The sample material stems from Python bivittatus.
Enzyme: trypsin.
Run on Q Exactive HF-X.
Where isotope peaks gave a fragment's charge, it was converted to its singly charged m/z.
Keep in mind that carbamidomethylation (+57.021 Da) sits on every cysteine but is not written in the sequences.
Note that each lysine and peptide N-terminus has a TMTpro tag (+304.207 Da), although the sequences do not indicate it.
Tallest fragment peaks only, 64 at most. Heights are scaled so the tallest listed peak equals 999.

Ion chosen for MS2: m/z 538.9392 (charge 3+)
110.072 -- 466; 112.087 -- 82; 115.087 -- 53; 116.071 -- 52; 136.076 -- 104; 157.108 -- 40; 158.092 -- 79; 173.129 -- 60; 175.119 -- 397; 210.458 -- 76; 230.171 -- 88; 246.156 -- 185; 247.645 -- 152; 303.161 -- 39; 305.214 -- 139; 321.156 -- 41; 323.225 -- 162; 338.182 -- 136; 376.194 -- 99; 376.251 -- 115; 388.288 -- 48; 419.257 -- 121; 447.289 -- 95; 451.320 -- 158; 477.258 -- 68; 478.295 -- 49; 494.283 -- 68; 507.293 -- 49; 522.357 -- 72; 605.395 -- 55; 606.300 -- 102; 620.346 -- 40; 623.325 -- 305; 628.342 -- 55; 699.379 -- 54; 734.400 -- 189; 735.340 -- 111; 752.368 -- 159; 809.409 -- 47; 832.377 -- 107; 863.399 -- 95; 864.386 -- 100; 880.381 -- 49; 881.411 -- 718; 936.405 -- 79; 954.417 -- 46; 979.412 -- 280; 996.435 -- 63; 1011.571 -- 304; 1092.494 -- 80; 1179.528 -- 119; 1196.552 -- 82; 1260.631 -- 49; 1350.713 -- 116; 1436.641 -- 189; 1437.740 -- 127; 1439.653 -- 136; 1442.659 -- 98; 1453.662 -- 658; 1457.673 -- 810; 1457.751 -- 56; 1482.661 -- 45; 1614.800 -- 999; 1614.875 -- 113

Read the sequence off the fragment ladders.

From precursor m/z 538.9392 and charge 3+, the neutral mass comes to 1613.796 Da.

The y-ion series, read from the C-terminus, with a start of 19.018 (water plus a proton):
y1 175.119: +156.101 = R
y2 338.182: +163.063 = Y
y3 494.283: +156.101 = R
y4 623.325: +129.042 = E
y5 752.368: +129.043 = E
y6 881.411: +129.043 = E
y7 996.435: +115.024 = D
y9 1196.552: +200.117 = tentatively L/I + S, or T + V, order unknown
Final y -> MH+: 418.25 = N with the terminal +304.21

b series, N-terminal residue first, counted from a proton (1.007):
b1 419.257: +418.250 = N with the terminal +304.21
b 734.400: +315.143 = a stretch of undetermined residues

Partial sequence: N(200.117 Da)DEEERYR.

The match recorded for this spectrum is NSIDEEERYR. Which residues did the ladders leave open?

- SI: calculated 200.116, observed 200.117
The whole peptide comes to 1613.797 Da, against 1613.796 measured.

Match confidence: firm
Peak labels: [(175.119, "y(1)"), (338.182, "y(2)"), (494.283, "y(3)"), (247.645, "y(3)++"), (623.325, "y(4)"), (752.368, "y(5)"), (881.411, "y(6)"), (996.435, "y(7)"), (1196.552, "y(9)"), (419.257, "b(1)"), (734.400, "b(4)"), (157.108, "y(1)-H2O"), (158.092, "y(1)-NH3"), (321.156, "y(2)-NH3"), (477.258, "y(3)-NH3"), (606.300, "y(4)-NH3"), (303.161, "y(4)-H2O++"), (735.340, "y(5)-NH3"), (863.399, "y(6)-H2O"), (864.386, "y(6)-NH3"), (979.412, "y(7)-NH3"), (1092.494, "y(8)-NH3"), (1179.528, "y(9)-NH3"), (478.295, "a(2)"), (1614.800, "precursor"), (112.087, "imm(R-NH3)"), (136.076, "imm(Y)"), (305.214, "cleaved tag")]